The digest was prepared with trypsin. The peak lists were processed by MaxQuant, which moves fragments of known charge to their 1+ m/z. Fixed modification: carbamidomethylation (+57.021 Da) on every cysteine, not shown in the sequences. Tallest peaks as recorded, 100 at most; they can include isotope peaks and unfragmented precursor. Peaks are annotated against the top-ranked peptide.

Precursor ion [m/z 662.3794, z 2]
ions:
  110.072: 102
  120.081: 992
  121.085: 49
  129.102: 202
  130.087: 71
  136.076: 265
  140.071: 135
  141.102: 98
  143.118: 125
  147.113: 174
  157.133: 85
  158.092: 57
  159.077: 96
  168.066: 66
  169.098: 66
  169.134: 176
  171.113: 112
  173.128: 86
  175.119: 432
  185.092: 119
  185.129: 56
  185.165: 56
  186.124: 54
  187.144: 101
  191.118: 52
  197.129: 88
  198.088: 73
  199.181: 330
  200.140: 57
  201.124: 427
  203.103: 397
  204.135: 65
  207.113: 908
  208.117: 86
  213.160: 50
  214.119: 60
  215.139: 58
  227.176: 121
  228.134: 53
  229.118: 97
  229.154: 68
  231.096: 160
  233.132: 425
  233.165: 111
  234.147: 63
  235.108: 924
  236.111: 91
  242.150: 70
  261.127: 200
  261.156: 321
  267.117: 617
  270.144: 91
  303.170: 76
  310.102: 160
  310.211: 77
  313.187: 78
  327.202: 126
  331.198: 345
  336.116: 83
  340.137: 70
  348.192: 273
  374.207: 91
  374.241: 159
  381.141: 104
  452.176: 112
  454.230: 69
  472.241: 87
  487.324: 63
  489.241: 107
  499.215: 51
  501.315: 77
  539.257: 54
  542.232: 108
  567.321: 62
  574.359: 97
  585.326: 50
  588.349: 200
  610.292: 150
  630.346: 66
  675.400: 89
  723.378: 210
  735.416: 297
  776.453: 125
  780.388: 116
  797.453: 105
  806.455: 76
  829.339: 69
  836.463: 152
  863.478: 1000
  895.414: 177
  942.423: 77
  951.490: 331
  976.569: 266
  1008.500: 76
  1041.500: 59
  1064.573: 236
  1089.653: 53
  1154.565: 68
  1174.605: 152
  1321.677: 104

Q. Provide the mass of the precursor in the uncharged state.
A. M = (m/z − 1.00728) × 2 = 1322.744 Da.

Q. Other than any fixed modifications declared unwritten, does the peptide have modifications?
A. No, none to report.

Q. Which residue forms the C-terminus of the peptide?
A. Lysine [K].

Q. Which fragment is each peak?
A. {"147.113": "y1", "204.135": "y2", "261.156": "y3", "374.241": "y4", "487.324": "y5", "574.359": "y6", "675.400": "y7", "776.453": "y8", "863.478": "y9", "976.569": "y10", "1089.653": "y11", "235.108": "b2", "348.192": "b3", "129.102": "y1-H2O", "130.087": "y1-NH3", "186.124": "y2-H2O", "207.113": "a2", "228.134": "internal LGG", "120.081": "F immonium", "121.085": "F immonium isotope", "208.117": "a2 isotope", "236.111": "b2 isotope"}

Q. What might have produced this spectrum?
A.
* SFIISTTSLLGGK (secure, 99%)

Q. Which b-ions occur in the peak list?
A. b2 and b3.

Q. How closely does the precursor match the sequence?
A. Referenced to the computed m/z of 662.3796, the error is -0.2 ppm.